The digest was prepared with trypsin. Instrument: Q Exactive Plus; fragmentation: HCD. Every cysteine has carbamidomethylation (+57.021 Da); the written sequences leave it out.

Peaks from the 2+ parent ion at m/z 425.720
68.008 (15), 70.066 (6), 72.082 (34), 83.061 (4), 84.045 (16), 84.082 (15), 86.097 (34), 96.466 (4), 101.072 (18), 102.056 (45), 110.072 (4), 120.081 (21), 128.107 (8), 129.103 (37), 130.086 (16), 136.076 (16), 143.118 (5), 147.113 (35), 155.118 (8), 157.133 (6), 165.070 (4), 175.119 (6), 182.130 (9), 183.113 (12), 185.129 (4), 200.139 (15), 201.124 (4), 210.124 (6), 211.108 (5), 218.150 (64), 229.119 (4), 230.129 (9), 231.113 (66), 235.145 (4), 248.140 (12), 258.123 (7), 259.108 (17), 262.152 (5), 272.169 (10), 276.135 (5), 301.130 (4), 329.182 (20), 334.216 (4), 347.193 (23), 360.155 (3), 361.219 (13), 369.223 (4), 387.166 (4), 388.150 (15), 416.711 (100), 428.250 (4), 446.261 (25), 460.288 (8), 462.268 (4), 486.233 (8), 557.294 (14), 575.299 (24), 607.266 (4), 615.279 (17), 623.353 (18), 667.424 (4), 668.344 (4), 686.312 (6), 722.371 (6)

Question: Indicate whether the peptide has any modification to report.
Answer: No, there is none to report.

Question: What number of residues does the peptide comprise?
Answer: 7 amino acid residues.

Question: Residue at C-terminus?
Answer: Lysine, i.e. K.

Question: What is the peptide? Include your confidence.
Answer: QFEVEAK
Certainty: 99%

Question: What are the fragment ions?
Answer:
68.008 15 unknown
70.066 6 unknown
72.082 34 immonium V
83.061 4 unknown
84.045 16 immonium E-H2O
84.082 15 immonium K-NH3
86.097 34 unknown
96.466 4 unknown
101.072 18 a1
102.056 45 immonium E
110.072 4 unknown
120.081 21 immonium F
128.107 8 unknown
129.103 37 y1-H2O
130.086 16 y1-NH3
136.076 16 unknown
143.118 5 unknown
147.113 35 y1
155.118 8 unknown
157.133 6 unknown
165.070 4 unknown
175.119 6 unknown
182.130 9 unknown
183.113 12 unknown
185.129 4 unknown
200.139 15 y2-H2O
201.124 4 y2-NH3
210.124 6 unknown
211.108 5 EV-H2O internal
218.150 64 y2
229.119 4 EV internal
230.129 9 unknown
231.113 66 unknown
235.145 4 unknown
248.140 12 a2
258.123 7 b2-H2O
259.108 17 b2-NH3
262.152 5 unknown
272.169 10 unknown
276.135 5 b2
301.130 4 unknown
329.182 20 y3-H2O
334.216 4 unknown
347.193 23 y3
360.155 3 unknown
361.219 13 unknown
369.223 4 unknown
387.166 4 b3-H2O
388.150 15 b3-NH3
416.711 100 parent-H2O^2+
428.250 4 y4-H2O
446.261 25 y4
460.288 8 unknown
462.268 4 unknown
486.233 8 b4-H2O
557.294 14 y5-H2O
575.299 24 y5
607.266 4 unknown
615.279 17 b5-H2O
623.353 18 unknown
667.424 4 unknown
668.344 4 unknown
686.312 6 b6-H2O
722.371 6 y6

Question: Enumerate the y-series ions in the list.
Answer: y1, y2, y3, y4, y5 and y6.

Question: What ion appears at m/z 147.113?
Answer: m/z 147.113 is identified as y1, representing the last residue (K), charge 1+.

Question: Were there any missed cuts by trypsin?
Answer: Zero.

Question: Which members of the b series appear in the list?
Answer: b2.